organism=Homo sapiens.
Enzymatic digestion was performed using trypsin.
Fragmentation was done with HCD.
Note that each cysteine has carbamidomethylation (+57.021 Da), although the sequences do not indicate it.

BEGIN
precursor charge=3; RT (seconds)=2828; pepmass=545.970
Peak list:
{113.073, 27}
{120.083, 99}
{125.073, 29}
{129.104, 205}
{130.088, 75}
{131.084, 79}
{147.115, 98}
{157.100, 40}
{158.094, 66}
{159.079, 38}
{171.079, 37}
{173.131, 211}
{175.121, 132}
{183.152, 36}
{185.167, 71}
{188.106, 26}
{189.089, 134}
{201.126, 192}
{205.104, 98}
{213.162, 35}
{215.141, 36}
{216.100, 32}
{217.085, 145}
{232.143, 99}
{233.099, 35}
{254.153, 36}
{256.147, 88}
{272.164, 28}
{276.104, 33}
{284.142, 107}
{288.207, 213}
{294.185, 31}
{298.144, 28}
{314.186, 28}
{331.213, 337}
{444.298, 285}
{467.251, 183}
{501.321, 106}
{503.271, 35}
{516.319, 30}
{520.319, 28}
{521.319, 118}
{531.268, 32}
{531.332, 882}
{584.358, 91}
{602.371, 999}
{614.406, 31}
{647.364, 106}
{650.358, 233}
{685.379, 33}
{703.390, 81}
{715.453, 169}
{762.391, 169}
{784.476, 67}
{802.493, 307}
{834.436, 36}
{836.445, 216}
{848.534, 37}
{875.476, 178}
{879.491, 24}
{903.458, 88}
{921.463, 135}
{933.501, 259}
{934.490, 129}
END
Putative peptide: VKM[Oxidation]QVTMSLASLVGR
Conf.: 90%
Calculated mass: 1634.8848 Da
Intensity explained: 62%
Bond coverage: 11 of 14
Protein match: Dedicator of cytokinesis protein 8 (DOCK8, Q8NF50)
Protein positions: 1547-1561
Protein's organism: Homo sapiens
Measured neutral mass: 1634.888 Da
Stretches of unproven order: V1-M3, V5-T6
Ion assignments: VG-CO internal 129.10; AS-CO internal 131.08; VG internal 157.10; y1-NH3 158.09; AS internal 159.08; VT-CO internal 173.13; y1 175.12; LV-CO internal 185.17; b3++ 188.11; VT internal 201.13; TM-CO internal 205.10; LV internal 213.16; y2 232.14; TM internal 233.10; SLA-H2O internal 254.15; SLA internal 272.16; M[Oxidation]Q internal 276.10; y3-NH3 314.19; y3 331.21; y4 444.30; b4 503.27; y5 531.33; y6-H2O 584.36; y6 602.37; b6-H2O 685.38; b6 703.39; y7 715.45; y8-H2O 784.48; y8 802.49; b7 834.44; b8-H2O 903.46; b8 921.46